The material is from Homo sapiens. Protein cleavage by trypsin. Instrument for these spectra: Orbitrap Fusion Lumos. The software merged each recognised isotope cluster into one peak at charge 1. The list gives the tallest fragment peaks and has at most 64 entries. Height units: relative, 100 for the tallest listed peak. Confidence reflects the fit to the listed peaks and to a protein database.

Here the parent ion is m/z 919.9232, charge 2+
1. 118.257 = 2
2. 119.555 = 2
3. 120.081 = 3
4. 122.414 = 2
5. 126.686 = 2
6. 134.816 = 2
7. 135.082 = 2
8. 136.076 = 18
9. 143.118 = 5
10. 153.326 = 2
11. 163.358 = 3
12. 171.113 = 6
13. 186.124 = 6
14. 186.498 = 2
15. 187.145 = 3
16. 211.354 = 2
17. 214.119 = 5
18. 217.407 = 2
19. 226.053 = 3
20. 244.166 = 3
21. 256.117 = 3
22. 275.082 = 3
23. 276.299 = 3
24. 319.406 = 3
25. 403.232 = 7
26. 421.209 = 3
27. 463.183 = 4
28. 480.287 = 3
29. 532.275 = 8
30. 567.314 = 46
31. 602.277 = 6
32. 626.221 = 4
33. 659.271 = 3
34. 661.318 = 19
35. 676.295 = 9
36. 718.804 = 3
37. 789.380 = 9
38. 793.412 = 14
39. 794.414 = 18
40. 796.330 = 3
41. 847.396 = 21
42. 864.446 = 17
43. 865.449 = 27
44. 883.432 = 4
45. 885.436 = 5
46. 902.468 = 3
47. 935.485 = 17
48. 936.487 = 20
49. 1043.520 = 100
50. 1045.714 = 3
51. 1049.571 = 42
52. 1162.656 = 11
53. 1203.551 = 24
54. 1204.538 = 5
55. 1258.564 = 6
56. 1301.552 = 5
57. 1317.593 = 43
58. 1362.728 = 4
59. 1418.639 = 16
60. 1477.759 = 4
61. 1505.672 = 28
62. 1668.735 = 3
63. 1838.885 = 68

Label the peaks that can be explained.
[(403.232, "y3"), (532.275, "y4"), (661.318, "y5"), (847.396, "y6"), (1043.520, "y8"), (1203.551, "y9"), (602.277, "y9++"), (1317.593, "y10"), (1418.639, "y11"), (1505.672, "y12"), (1668.735, "y13"), (171.113, "b2"), (421.209, "b4"), (796.330, "b7"), (143.118, "a2"), (275.082, "internal NC(+57.02)"), (120.081, "imm F"), (136.076, "imm Y")]

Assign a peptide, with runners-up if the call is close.
#1 AVYSTNC(+57.02)PVWEEAFR(+10.01) [0.99]

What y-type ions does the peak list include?
y3, y4, y5, y6, y8, y9, y10, y11, y12 and y13.

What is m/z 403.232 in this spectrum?
m/z 403.232, ion y3, the last 3 residues (AFR), charge 1+.